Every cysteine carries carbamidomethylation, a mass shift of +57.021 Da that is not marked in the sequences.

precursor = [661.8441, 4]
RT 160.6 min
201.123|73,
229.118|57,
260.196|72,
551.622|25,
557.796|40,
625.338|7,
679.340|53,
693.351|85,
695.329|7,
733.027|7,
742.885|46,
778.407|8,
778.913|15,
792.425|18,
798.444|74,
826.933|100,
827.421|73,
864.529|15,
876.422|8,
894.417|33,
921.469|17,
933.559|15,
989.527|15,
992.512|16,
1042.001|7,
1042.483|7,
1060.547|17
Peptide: IHIEDAIEAPAVGVDTPEDLERVR
Assignment confidence: good
Modified residues: none
Formula: C114H186N32O40
Precursor error: -1.2 ppm
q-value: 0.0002
From protein: 3-deoxy-manno-octulosonate cytidylyltransferase (kdsB, Q88LM7)
Location: 226-249
Residues whose order the peaks leave open: I1-A6, G13-D15, T16-R24
Labelled peaks: 557.80 is y9++; 693.35 is y12++; 742.89 is y13++; 778.41 is y14++; 826.93 is y15++; 551.62 is y15+++; 679.34 is b6+; 792.43 is b7+; 921.47 is b8+; 992.51 is b9+; 201.12 is int(DL-CO); 229.12 is int(DL); 778.91 is y14++ 13C

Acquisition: Organism: Pseudomonas putida KT2440. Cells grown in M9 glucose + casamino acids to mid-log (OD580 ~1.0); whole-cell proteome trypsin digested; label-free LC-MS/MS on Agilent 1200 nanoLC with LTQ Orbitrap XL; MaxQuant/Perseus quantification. The digestion used trypsin. Note that the instrument was LTQ Orbitrap XL.